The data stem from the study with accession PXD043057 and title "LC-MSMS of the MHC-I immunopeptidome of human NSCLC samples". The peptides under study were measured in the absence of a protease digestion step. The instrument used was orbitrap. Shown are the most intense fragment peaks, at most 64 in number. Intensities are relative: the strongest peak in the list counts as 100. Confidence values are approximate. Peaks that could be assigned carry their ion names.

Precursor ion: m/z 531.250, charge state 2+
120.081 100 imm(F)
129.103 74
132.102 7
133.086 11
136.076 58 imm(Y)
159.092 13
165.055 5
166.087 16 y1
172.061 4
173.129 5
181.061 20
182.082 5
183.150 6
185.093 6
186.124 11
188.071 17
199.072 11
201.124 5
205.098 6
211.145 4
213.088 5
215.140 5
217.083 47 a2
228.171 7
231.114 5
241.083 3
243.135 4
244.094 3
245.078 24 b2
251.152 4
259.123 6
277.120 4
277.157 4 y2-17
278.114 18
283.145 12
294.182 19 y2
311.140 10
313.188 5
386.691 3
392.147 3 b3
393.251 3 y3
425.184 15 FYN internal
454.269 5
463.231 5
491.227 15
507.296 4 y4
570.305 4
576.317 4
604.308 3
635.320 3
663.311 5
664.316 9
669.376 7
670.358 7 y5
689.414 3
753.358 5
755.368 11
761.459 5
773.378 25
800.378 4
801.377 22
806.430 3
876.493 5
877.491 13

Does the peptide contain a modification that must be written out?
No, none to report.

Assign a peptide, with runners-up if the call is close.
DEFYNVKF, probability 0.99